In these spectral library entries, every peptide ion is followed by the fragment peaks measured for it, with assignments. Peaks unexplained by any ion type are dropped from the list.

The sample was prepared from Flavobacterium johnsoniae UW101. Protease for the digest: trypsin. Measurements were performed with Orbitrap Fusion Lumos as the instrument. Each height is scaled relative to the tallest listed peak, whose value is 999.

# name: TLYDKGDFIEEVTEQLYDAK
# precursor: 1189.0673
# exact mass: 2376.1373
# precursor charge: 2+
|MZ|RelativeIntensity|label|
|:-:|:-:|:-:|
|187.14|999|a2|
|200.14|61|y2-18|
|201.12|61|y2-17|
|215.14|581|b2|
|218.15|496|y2|
|231.10|96|internal TE|
|240.10|52|internal EQ-18|
|244.13|179|internal DK|
|258.11|84|internal EQ|
|259.09|54|internal EE|
|279.10|140|internal YD|
|301.15|73|internal DKG|
|320.12|86|internal GDF|
|333.18|279|y3|
|359.15|173|internal TEQ|
|372.17|59|internal IEE|
|392.18|129|internal LYD|
|405.21|83|internal QLY|
|407.19|122|internal YDK|
|416.18|100|internal DKGD|
|433.21|72|internal GDFI|
|464.21|74|internal YDKG|
|472.24|93|internal TEQL|
|493.23|80|b4|
|496.24|415|y4|
|609.32|309|y5|
|660.33|84|b6-18|
|678.34|100|b6|
|720.35|110|y6-17|
|737.38|162|y6|
|793.37|214|b7|
|866.42|130|y7|
|912.44|63|a8|
|940.44|109|b8|
|942.96|110|y16^2+|
|967.47|318|y8|
|1053.52|129|b9|
|1066.53|136|y9|
|1182.56|71|b10|
|1195.58|190|y10|
|1306.60|63|y11-18|
|1311.60|93|b11|
|1324.62|229|y11|
|1410.66|63|b12|
|1437.70|110|y12|
|1584.76|73|y13|
|1756.82|94|y15|
|1757.82|114|y15 isotope|
ID confidence: 0.99

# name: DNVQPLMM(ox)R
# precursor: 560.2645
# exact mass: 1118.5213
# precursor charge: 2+
|MZ|RelativeIntensity|label|
|:-:|:-:|:-:|
|175.12|126|y1|
|183.15|21|internal PL-28|
|202.08|96|a2|
|211.14|33|internal PL|
|212.07|81|b2-18|
|213.05|72|b2-17|
|228.13|103|internal VQ|
|230.08|999|b2|
|258.15|56|y2-64|
|301.15|61|a3|
|311.13|35|b3-18|
|312.12|58|b3-17|
|322.15|60|y2|
|329.14|244|b3|
|332.17|36|y5^2+|
|389.20|41|y3-64|
|440.17|34|b4-17|
|453.19|68|y3|
|502.28|21|y4-64|
|566.27|57|y4|
|599.33|957|y5-64|
|646.30|25|y5-17|
|663.33|784|y5|
|727.39|235|y6-64|
|774.36|68|y6-17|
|791.39|197|y6|
|826.45|79|y7-64|
|890.45|50|y7|
ID confidence: 0.95

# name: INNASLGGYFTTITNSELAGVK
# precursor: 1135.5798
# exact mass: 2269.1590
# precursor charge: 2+
|MZ|RelativeIntensity|label|
|:-:|:-:|:-:|
|211.11|253|b2-17|
|228.13|777|b2|
|242.15|292|internal LAG|
|300.13|310|internal NNA|
|303.20|632|y3|
|315.17|191|internal SLGG|
|325.15|272|b3-17|
|342.18|547|b3|
|374.24|467|y4|
|482.23|230|b5-18|
|487.32|316|y5|
|500.24|239|b5|
|703.39|276|y7|
|817.43|413|y8|
|918.48|999|y9|
|1031.57|647|y10|
|1233.66|471|y12|
|1380.72|513|y13|
|1657.84|403|y16|
|1658.83|562|y16 isotope|
ID confidence: 0.99

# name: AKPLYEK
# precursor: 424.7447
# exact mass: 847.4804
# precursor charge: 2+
|MZ|RelativeIntensity|label|
|:-:|:-:|:-:|
|129.10|999|y1-18|
|136.07|97|Y immonium|
|200.14|76|b2|
|439.22|207|y3|
|503.25|92|internal PLYE|
|552.30|72|y4|
|649.35|429|y5|
ID confidence: 0.90